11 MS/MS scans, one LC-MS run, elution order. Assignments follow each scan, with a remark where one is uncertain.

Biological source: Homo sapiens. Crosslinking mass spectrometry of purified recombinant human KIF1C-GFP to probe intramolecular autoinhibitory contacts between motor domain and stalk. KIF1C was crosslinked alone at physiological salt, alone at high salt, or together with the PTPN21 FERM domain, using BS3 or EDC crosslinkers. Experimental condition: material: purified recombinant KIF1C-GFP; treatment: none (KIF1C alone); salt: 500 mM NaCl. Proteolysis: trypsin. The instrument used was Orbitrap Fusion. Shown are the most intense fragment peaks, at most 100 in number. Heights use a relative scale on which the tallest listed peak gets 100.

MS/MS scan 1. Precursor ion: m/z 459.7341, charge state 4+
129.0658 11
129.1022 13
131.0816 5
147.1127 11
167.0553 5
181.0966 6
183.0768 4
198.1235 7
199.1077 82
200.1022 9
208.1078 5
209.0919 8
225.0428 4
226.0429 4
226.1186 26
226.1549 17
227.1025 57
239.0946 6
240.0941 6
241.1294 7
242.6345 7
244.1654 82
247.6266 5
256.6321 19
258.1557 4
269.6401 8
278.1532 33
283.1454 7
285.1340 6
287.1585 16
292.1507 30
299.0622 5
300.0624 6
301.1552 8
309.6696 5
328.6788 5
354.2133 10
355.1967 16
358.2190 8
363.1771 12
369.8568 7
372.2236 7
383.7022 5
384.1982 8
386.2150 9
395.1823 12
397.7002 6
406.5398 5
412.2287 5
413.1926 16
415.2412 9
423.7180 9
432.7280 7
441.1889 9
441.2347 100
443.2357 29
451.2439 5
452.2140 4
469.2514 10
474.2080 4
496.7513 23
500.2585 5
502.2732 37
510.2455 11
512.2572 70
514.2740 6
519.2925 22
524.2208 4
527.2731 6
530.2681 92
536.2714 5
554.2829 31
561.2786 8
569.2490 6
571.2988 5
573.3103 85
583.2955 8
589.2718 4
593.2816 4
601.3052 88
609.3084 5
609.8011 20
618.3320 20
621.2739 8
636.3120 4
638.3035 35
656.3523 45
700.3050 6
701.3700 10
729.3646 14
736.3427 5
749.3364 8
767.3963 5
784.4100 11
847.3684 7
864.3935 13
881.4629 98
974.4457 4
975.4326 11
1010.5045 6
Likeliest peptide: SR(me)GAGSAQPEPQHFQPK
Assignment confidence: fairly high
Matched peaks: 129.0658 int(GA); 129.1022 y1-H2O; 147.1127 y1; 198.1235 int(QP-CO); 199.1077 int(PE-CO); 200.1022 int(AQ); 209.0919 int(PE-H2O); 226.1186 int(QP); 226.1549 y2-H2O; 227.1025 int(PE); 241.1294 b2-NH3; 244.1654 y2; 256.6321 b6-H2O 2+; 258.1557 b2; 285.1340 int(HF); 292.1507 b7-H2O 2+; 301.1552 b7 2+; 328.6788 y5 2+; 354.2133 y3-H2O; 355.1967 y3-NH3; 358.2190 a4; 363.1771 int(PQH); 369.8568 y9 3+; 372.2236 y3; 384.1982 y6-NH3 2+; 386.2150 b4; 413.1926 int(QHF); 415.2412 a5; 441.2347 y7 2+; 443.2357 b5; 452.2140 int(QPEP); 496.7513 y8-H2O 2+; 502.2732 a6; 510.2455 int(PQHF); 512.2572 b6-H2O; 519.2925 y4; 530.2681 b6; 554.2829 y9 2+; 573.3103 a7; 583.2955 b7-H2O; 589.2718 int(PEPQH); 601.3052 b7; 609.3084 y10-H2O 2+; 609.8011 y10-NH3 2+; 638.3035 int(PQHFQ); 656.3523 y5; 701.3700 a8; 729.3646 b8; 736.3427 int(PEPQHF); 784.4100 y6; 881.4629 y7; 1010.5045 y8

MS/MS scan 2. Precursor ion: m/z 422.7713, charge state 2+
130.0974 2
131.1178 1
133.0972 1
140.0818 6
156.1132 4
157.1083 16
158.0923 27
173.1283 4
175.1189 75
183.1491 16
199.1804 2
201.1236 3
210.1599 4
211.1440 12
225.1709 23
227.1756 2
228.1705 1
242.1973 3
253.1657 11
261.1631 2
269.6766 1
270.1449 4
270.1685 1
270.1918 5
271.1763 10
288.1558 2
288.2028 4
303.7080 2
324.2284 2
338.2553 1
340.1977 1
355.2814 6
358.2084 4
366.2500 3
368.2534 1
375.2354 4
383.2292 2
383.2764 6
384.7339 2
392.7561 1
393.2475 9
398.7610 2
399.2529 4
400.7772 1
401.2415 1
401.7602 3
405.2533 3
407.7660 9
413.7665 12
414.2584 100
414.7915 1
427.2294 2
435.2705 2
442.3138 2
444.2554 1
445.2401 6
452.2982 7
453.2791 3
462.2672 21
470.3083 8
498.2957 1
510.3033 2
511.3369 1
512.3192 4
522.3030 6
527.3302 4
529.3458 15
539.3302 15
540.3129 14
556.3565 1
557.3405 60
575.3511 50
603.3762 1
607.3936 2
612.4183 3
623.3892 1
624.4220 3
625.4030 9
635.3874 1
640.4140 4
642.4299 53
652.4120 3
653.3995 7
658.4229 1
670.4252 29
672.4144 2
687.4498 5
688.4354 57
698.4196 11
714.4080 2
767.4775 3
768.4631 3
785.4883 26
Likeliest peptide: RLISSLR
Assignment confidence: high
Matched peaks: 157.1083 y1-H2O; 158.0923 y1-NH3; 173.1283 int(IS-CO); 175.1189 y1; 199.1804 int(LI-CO); 201.1236 int(IS); 227.1756 int(LI); 242.1973 a2; 253.1657 b2-NH3; 270.1449 int(ISS-H2O); 270.1685 b5-H2O 2+; 270.1918 b2; 271.1763 y2-NH3; 288.1558 int(ISS); 288.2028 y2; 355.2814 a3; 358.2084 y3-NH3; 366.2500 b3-NH3; 375.2354 y3; 383.2764 b3; 401.2415 int(LISS); 413.7665 precursor-H2O 2+; 414.2584 precursor-NH3 2+; 442.3138 a4; 444.2554 y4-H2O; 445.2401 y4-NH3; 452.2982 b4-H2O; 453.2791 b4-NH3; 462.2672 y4; 470.3083 b4; 529.3458 a5; 539.3302 b5-H2O; 540.3129 b5-NH3; 557.3405 b5; 575.3511 y5; 642.4299 a6; 652.4120 b6-H2O; 653.3995 b6-NH3; 670.4252 b6; 688.4354 y6

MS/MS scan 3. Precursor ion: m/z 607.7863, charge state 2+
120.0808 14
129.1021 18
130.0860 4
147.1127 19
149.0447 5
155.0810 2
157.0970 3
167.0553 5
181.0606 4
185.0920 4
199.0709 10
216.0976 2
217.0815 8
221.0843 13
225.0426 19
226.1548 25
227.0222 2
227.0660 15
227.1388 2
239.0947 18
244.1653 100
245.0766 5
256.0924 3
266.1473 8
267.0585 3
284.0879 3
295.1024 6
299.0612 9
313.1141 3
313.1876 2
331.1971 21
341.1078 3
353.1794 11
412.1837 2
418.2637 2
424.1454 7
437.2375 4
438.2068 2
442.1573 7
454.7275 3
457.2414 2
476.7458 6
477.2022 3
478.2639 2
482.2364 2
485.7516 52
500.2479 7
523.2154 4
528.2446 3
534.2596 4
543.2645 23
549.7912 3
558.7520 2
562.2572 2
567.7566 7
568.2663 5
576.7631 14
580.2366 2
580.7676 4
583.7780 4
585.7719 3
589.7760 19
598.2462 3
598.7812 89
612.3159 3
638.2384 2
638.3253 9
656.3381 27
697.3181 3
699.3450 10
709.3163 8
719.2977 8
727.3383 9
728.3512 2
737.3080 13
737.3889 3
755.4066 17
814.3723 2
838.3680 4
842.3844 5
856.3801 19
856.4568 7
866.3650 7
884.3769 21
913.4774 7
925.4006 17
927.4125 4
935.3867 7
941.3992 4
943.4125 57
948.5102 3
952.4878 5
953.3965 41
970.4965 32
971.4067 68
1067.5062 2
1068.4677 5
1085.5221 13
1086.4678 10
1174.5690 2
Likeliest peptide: not identified

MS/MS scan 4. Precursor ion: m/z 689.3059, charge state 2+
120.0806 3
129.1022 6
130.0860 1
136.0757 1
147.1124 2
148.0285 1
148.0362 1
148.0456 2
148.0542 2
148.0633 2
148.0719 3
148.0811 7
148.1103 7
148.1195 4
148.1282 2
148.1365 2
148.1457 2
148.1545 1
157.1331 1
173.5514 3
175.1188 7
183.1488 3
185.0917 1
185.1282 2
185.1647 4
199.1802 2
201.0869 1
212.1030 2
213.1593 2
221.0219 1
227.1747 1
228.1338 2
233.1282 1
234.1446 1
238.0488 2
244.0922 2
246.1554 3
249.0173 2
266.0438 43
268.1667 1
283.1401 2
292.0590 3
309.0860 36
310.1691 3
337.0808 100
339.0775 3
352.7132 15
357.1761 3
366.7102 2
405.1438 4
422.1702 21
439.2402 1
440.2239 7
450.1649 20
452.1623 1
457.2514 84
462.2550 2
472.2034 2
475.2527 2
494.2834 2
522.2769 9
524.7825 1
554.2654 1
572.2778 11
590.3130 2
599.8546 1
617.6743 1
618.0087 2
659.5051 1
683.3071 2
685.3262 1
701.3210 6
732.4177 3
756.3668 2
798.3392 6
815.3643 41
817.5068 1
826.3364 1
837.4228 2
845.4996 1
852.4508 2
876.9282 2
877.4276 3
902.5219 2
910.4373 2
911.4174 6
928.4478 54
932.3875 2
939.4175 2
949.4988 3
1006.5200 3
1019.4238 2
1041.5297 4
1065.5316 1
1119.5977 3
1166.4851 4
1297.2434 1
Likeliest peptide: C(triox)NAIINEDPNAR
Assignment confidence: fairly high
Matched peaks: 157.1331 int(AI-CO); 175.1188 y1; 185.1282 int(AI); 199.1802 int(II-CO); 212.1030 int(PN); 227.1747 int(II); 228.1338 int(IN); 238.0488 a2; 244.0922 int(NE); 246.1554 y2; 249.0173 b2-NH3; 266.0438 b2; 283.1401 int(PNA); 309.0860 a3; 337.0808 b3; 357.1761 int(INE); 422.1702 a4; 439.2402 y4-H2O; 440.2239 y4-NH3; 450.1649 b4; 457.2514 y4; 472.2034 int(INED); 554.2654 y5-H2O; 572.2778 y5; 683.3071 y6-H2O; 701.3210 y6; 798.3392 y7-NH3; 815.3643 y7; 910.4373 y8-H2O; 911.4174 y8-NH3; 928.4478 y8; 1041.5297 y9

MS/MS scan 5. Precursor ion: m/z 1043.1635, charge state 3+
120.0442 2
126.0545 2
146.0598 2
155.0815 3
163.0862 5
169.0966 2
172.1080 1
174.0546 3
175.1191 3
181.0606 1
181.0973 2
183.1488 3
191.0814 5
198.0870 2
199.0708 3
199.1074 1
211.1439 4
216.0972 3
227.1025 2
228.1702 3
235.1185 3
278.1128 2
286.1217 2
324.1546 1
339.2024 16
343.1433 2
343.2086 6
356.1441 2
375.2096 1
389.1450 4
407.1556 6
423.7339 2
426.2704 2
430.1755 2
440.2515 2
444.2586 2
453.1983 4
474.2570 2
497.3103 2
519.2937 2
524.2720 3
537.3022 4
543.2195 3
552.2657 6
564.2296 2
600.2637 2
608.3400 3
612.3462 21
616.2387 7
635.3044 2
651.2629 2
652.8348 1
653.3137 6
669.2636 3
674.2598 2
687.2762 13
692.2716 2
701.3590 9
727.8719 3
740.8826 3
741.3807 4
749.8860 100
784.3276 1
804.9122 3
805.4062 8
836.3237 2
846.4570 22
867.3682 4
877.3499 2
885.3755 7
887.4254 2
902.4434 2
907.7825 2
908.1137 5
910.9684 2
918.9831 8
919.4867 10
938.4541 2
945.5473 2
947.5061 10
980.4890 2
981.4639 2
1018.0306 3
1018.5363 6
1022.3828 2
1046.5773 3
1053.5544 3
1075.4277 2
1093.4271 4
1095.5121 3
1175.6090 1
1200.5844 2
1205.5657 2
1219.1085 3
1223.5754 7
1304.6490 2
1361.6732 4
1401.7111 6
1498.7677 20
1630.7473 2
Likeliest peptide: ESW(kyn)PGMGSGEAPTPLQPPEEVTPHPATPAR
Assignment confidence: fairly high
Matched peaks: 155.0815 int(PG); 169.0966 int(AP); 172.1080 y3 2+; 175.1191 y1; 181.0973 int(PT-H2O); 183.1488 int(PL-CO); 199.0708 b2-H2O; 199.1074 int(PT); 211.1439 int(PL); 227.1025 int(PE); 235.1185 int(PH); 278.1128 int(SW(kyn)); 286.1217 int(PGM); 324.1546 int(PPE); 339.2024 int(PLQ); 343.1433 int(PGMG); 343.2086 y3; 356.1441 int(PEE); 375.2096 y7 2+; 389.1450 b3-H2O; 407.1556 b3; 423.7339 y8 2+; 430.1755 int(PGMGS); 440.2515 int(TPLQ); 444.2586 y4; 453.1983 int(PPEE); 474.2570 y9 2+; 537.3022 int(PTPLQ); 543.2195 b5-H2O; 552.2657 int(PPEEV); 612.3462 y6; 652.8348 y12 2+; 653.3137 int(PPEEVT); 674.2598 b6-H2O; 692.2716 b6; 701.3590 y13 2+; 740.8826 y14-H2O 2+; 741.3807 y14-H2O 2+ 13C; 749.8860 y14 2+; 804.9122 y15-H2O 2+; 805.4062 y15-NH3 2+; 836.3237 b8; 846.4570 y8; 907.7825 y27 3+; 918.9831 y17 2+; 919.4867 y17 2+ 13C; 947.5061 y9; 1018.0306 y19 2+; 1018.5363 y19 2+ 13C; 1022.3828 b10; 1046.5773 y10; 1053.5544 y20 2+; 1093.4271 b11; 1175.6090 y11; 1304.6490 y12; 1401.7111 y13; 1498.7677 y14

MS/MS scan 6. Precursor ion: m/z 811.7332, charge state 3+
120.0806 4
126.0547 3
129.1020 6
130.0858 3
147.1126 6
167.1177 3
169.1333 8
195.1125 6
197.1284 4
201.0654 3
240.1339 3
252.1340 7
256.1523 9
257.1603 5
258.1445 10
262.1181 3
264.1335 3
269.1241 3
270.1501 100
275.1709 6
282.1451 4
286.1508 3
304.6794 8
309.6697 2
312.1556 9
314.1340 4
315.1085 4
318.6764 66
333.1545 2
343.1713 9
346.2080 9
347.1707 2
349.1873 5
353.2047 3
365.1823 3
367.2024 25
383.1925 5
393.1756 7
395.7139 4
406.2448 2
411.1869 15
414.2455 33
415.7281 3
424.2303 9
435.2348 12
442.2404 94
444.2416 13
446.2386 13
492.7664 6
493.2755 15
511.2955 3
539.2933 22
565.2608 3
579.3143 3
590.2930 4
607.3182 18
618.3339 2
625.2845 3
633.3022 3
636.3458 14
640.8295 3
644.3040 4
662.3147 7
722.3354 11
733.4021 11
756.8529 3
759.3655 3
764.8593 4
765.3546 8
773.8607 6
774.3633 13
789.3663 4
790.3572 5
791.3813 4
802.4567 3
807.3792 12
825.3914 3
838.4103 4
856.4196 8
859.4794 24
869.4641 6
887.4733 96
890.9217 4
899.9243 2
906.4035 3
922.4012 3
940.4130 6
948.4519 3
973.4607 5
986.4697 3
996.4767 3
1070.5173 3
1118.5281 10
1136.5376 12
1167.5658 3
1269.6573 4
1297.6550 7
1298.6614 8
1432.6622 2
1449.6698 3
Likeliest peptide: ERGVPPPPGPPSEPVDW(diox)NFAQK
Assignment confidence: fairly high
Matched peaks: 120.0806 imm. F; 129.1020 y1-H2O; 130.0858 y1-NH3; 147.1126 y1; 167.1177 int(PP-CO); 169.1333 int(VP-CO); 195.1125 int(PP); 197.1284 int(VP); 252.1340 int(PPG); 257.1603 y2-H2O; 258.1445 y2-NH3; 262.1181 int(NF); 264.1335 int(PPS-H2O); 269.1241 b2-NH3; 270.1501 b5 2+; 275.1709 y2; 282.1451 int(PPS); 286.1508 b2; 309.6697 b6-H2O 2+; 312.1556 int(PVD); 314.1340 int(PSE); 318.6764 b6 2+; 333.1545 int(NFA); 343.1713 b3; 346.2080 y3; 347.1707 int(FAQ); 349.1873 int(PPPG); 367.2024 b7 2+; 411.1869 int(PPSE); 414.2455 a4; 415.7281 b8 2+; 424.2303 b4-H2O; 435.2348 b9-H2O 2+; 442.2404 b4; 444.2416 b9 2+; 446.2386 int(PPPPG); 492.7664 b10 2+; 493.2755 y4; 511.2955 a5; 539.2933 b5; 565.2608 int(PGPPSE); 590.2930 y5-NH3; 607.3182 y5; 618.3339 b6-H2O; 625.2845 int(PSEPVD); 636.3458 b6; 733.4021 b7; 764.8593 y13-H2O 2+; 765.3546 y13-NH3 2+; 773.8607 y13 2+; 825.3914 y6; 859.4794 a9; 869.4641 b9-H2O; 887.4733 b9; 922.4012 y7-H2O; 940.4130 y7; 996.4767 y18 2+; 1118.5281 y9-H2O; 1136.5376 y9; 1269.6573 a13; 1297.6550 b13; 1298.6614 b13 13C; 1449.6698 y12

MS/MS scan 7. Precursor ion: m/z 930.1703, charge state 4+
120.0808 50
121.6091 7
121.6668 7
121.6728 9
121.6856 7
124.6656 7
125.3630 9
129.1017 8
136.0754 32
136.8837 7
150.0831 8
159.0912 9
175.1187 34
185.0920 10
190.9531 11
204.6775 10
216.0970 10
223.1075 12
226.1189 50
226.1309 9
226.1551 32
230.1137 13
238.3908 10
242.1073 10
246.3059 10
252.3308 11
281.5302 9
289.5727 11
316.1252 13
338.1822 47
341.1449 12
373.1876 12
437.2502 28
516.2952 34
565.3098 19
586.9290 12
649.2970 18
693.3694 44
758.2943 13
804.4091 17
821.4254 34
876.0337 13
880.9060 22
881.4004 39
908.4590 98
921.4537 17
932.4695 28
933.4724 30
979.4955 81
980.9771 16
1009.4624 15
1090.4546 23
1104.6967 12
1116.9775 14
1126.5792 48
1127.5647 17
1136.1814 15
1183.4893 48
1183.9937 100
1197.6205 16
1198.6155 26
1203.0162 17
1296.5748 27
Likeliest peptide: DAPKSFTFDYSYWSHTSTEDPQFASQQQVYR picked at isotope +1
Assignment confidence: fairly high
Matched peaks: 120.0808 imm. F; 136.0754 imm. Y; 159.0912 imm. W; 175.1187 y1; 216.0970 int(SQ); 226.1189 int(PQ); 226.1551 int(PK); 338.1822 y2; 341.1449 int(DPQ); 373.1876 int(PQF); 437.2502 y3; 565.3098 y4; 693.3694 y5; 821.4254 y6; 908.4590 y7; 979.4955 y8; 1009.4624 b9; 1116.9775 b19-H2O 2+; 1183.4893 b20 2+; 1183.9937 b20 2+ 13C

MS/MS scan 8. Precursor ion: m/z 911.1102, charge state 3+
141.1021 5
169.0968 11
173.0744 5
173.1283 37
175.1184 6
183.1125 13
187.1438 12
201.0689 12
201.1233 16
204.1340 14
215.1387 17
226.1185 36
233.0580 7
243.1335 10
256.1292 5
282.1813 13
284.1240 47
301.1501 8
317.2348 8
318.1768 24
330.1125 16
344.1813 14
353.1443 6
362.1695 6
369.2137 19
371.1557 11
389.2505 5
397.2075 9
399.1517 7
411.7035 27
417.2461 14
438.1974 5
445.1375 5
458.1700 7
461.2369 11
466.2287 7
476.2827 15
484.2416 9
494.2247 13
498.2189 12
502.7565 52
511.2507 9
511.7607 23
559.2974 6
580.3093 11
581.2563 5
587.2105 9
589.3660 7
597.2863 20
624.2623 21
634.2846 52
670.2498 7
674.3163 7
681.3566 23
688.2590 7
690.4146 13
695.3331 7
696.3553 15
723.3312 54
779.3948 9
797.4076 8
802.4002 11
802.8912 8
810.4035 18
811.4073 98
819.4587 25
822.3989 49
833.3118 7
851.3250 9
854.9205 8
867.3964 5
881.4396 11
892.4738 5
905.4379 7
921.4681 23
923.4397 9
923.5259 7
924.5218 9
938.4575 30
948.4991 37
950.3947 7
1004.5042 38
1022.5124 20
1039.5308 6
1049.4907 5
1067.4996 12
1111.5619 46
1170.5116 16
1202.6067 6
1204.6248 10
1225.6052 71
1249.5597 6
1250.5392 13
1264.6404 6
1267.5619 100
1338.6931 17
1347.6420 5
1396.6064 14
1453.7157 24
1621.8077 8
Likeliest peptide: SIPQPDGEVVVTLEPCEGAETYVNGK
Assignment confidence: high
Matched peaks: 173.1283 a2; 183.1125 b2-H2O; 201.1233 b2; 204.1340 y2; 301.1501 y3-NH3; 318.1768 y3; 330.1125 int(EPC); 344.1813 int(TLE); 399.1517 int(PDGE); 417.2461 y4; 438.1974 int(PQPD); 458.1700 int(PCEGA); 498.2189 int(PDGEV); 580.3093 y5; 587.2105 int(PCEGAE); 597.2863 int(PDGEVV); 624.2623 int(PQPDGE); 634.2846 y12 2+; 681.3566 y6; 695.3331 b7; 810.4035 y7; 881.4396 y8; 905.4379 precursor-NH3 3+; 923.4397 b9; 938.4575 y9; 1004.5042 b10-H2O; 1022.5124 b10; 1049.4907 y10-H2O; 1067.4996 y10; 1170.5116 y11; 1204.6248 b12-H2O; 1249.5597 y12-H2O; 1250.5392 y12-NH3; 1267.5619 y12; 1396.6064 y13

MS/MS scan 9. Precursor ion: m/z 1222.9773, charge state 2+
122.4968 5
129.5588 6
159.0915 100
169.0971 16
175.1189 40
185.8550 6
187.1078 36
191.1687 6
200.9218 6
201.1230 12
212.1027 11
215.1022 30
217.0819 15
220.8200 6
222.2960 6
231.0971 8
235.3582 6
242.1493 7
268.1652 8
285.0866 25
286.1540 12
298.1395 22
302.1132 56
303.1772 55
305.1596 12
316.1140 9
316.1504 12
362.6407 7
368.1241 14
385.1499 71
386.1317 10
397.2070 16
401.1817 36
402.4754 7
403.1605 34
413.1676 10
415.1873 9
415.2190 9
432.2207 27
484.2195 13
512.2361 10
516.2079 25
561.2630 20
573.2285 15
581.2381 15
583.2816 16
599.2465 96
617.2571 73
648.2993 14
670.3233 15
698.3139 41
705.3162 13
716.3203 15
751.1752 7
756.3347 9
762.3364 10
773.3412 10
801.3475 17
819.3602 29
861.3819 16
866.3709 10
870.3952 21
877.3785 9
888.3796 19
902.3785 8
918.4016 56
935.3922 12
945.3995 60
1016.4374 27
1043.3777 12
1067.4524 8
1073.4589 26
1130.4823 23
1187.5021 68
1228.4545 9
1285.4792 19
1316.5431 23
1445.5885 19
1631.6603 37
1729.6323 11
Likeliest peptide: DVWDTVGEEEGGGAGS(ph)GGGSEEGAR
Assignment confidence: high
Matched peaks: 159.0915 imm. W; 175.1189 y1; 187.1078 a2; 201.1230 int(TV); 215.1022 b2; 217.0819 int(DT); 286.1540 y3-NH3; 298.1395 int(DTV-H2O); 302.1132 int(WD); 303.1772 y3; 316.1140 int(GEE); 316.1504 int(DTV); 385.1499 int(WDT-H2O); 401.1817 b3; 403.1605 int(WDT); 432.2207 y4; 516.2079 b4; 561.2630 y5; 599.2465 b5-H2O; 617.2571 b5; 648.2993 y6; 698.3139 b6-H2O; 705.3162 y7; 716.3203 b6; 762.3364 y8; 773.3412 b7; 801.3475 y9-H2O; 819.3602 y9; 888.3796 y10-H3PO4; 945.3995 y11-H3PO4; 1016.4374 y12-H3PO4; 1043.3777 y11; 1073.4589 y13-H3PO4; 1130.4823 y14-H3PO4; 1187.5021 y15-H3PO4; 1228.4545 y14; 1285.4792 y15; 1316.5431 y16-H3PO4; 1445.5885 y17-H3PO4; 1631.6603 y19-H3PO4; 1729.6323 y19

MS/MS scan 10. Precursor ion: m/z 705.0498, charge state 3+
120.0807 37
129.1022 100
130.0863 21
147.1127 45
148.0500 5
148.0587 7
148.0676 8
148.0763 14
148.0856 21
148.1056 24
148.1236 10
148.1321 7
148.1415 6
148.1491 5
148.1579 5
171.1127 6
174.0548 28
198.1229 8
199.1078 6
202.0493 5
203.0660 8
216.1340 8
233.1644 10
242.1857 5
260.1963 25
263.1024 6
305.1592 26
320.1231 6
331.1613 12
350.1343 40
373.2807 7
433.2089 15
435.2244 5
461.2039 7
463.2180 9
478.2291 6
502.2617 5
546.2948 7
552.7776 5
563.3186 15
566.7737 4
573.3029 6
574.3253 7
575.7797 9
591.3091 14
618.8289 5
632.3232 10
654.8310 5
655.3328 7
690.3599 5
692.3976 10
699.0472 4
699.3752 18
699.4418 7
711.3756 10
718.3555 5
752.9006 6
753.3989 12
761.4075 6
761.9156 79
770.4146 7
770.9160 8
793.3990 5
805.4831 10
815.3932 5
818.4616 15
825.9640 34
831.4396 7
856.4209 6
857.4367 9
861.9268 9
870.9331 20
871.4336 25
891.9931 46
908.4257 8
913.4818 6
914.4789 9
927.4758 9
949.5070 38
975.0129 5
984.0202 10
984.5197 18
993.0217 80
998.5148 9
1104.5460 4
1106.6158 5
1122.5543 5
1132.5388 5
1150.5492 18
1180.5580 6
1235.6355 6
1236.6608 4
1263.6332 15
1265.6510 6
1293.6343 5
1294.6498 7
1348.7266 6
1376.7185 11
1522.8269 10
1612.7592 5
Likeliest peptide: KSDFIPYRDSVLTW(diox)LLK
Assignment confidence: fairly high
Matched peaks: 120.0807 imm. F; 129.1022 y1-H2O; 130.0863 y1-NH3; 147.1127 y1; 198.1229 b2-H2O; 199.1078 b2-NH3; 203.0660 int(SD); 216.1340 b2; 242.1857 y2-H2O; 260.1963 y2; 263.1024 int(DF); 320.1231 int(TW(diox)); 331.1613 b3; 350.1343 int(SDF); 373.2807 y3; 433.2089 int(LTW(diox)); 461.2039 b4-NH3; 463.2180 int(SDFI); 478.2291 b4; 546.2948 int(LTW(diox)L); 552.7776 b9-H2O 2+; 563.3186 a5; 573.3029 b5-H2O; 574.3253 y4-NH3; 591.3091 b5; 654.8310 b11 2+; 655.3328 b11 2+ 13C; 692.3976 y5; 699.0472 precursor-H2O 3+; 699.3752 precursor-NH3 3+; 711.3756 b12 2+; 718.3555 int(PYRDSV); 752.9006 b13-H2O 2+; 761.9156 y12 2+; 805.4831 y6; 818.4616 y13 2+; 861.9268 b14-H2O 2+; 870.9331 b14 2+; 871.4336 b14 2+ 13C; 891.9931 y14 2+; 927.4758 b15 2+; 949.5070 y15 2+; 975.0129 b16-H2O 2+; 984.0202 b16 2+; 984.5197 b16 2+ 13C; 993.0217 y16 2+; 1104.5460 b9-H2O; 1106.6158 y9; 1122.5543 b9; 1522.8269 y12

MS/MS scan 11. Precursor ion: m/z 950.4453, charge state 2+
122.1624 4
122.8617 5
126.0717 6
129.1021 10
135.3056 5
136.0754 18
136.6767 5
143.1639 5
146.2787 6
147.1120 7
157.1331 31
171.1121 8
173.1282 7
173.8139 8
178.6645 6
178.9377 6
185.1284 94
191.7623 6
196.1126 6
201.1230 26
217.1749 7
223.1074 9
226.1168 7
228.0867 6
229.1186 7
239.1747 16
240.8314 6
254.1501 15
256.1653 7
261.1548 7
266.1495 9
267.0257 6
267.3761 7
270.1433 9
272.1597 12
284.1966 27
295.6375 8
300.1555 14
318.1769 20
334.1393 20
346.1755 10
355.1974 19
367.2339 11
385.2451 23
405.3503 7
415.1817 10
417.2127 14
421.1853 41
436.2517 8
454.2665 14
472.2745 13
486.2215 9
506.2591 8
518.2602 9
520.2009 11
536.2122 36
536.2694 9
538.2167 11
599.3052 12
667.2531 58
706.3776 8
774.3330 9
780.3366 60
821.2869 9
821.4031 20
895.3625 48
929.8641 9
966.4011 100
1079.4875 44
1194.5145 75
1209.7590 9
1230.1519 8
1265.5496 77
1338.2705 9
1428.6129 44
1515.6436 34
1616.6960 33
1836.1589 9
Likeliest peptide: LAVTSYADIADLMDCGNK
Assignment confidence: high
Matched peaks: 129.1021 y1-H2O; 136.0754 imm. Y; 147.1120 y1; 157.1331 a2; 171.1121 int(AV); 173.1282 int(VT-CO); 185.1284 b2; 201.1230 int(VT); 229.1186 int(DI); 254.1501 int(AVT-H2O); 261.1548 y2; 272.1597 int(AVT); 284.1966 b3; 300.1555 int(ADI); 318.1769 y3; 367.2339 b4-H2O; 385.2451 b4; 415.1817 int(DIAD); 421.1853 y4; 454.2665 b5-H2O; 472.2745 b5; 536.2122 y5; 667.2531 y6; 706.3776 b7; 780.3366 y7; 821.4031 b8; 895.3625 y8; 966.4011 y9; 1079.4875 y10; 1194.5145 y11; 1265.5496 y12; 1428.6129 y13; 1515.6436 y14; 1616.6960 y15